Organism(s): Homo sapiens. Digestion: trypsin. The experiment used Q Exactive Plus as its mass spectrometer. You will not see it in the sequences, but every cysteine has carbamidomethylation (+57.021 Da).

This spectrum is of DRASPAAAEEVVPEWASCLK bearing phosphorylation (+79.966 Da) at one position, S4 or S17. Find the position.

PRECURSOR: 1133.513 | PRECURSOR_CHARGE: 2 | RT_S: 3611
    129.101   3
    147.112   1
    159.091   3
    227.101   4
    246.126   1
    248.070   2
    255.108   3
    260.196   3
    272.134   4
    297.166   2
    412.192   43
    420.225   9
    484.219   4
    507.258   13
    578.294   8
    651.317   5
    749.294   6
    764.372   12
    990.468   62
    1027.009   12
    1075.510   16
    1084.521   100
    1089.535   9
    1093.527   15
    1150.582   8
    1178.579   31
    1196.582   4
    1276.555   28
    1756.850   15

Fits S4, not S17: y8 at 990.468, b12 at 1276.555 and y16 at 1756.850. The site is S4, and the peptide is written DRAS[Phospho]PAAAEEVVPEWASCLK.

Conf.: confident
Marked peaks: 147.112 [y1]; 260.196 [y2]; 420.225 [y3]; 507.258 [y4]; 578.294 [y5]; 764.372 [y6]; 990.468 [y8]; 1089.535 [y9]; 1756.850 [y16]; 272.134 [b2]; 749.294 [b7]; 1276.555 [b12]; 129.101 [y1-18]; 1027.009 [y19-98^2+]; 255.108 [b2-17]; 412.192 [b4-98]; 651.317 [b7-98]; 1178.579 [b12-98]; 1084.521 [p-98^2+]; 227.101 [int. PE]; 248.070 [int. SC]; 484.219 [int. PEWA]; 159.091 [imm(W)]